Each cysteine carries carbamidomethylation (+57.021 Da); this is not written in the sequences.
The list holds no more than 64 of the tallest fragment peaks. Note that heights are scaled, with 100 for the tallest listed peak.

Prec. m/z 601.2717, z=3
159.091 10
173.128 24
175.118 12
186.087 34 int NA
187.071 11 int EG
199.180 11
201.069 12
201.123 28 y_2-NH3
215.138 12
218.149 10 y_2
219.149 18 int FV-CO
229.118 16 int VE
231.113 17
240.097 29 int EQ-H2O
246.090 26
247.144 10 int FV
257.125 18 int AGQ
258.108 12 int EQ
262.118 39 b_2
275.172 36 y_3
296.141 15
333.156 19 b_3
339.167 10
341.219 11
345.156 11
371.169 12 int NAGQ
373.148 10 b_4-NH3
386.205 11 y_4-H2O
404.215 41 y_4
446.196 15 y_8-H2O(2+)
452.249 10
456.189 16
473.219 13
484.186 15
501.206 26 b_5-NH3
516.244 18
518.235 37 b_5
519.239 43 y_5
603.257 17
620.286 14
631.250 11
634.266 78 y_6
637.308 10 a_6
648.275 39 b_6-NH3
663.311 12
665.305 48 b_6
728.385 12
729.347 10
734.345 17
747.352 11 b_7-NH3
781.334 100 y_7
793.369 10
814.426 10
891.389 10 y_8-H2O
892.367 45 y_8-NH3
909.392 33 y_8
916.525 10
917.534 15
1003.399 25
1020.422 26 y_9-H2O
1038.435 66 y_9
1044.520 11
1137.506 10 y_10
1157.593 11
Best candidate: FNAGQFVEQFDDEGAK [99%]
Elemental formula: C80H112N20O28; Precursor error: -1.2 ppm; Intensity explained: 69%; Protein match: Hydrogenase small subunit (mbhS1, O66894); Location: 238-253; Taxon: Aquifex aeolicus; Observed mass: 1800.793 Da; Specificity: one end was not made by the enzyme

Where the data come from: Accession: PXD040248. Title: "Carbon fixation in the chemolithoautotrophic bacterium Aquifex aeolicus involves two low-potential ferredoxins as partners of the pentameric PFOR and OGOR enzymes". Species of origin: Aquifex aeolicus. Recorded for this sample: strain: VF5; material: cells; medium: SME mineral medium with thiosulfate under H2/CO2; time: late exponential phase; extract: total protein extract (5% SDS), S-Trap digestion. Proteins were subjected to digestion with trypsin. The mass spectrometer used was Q Exactive, with HCD as the fragmentation method.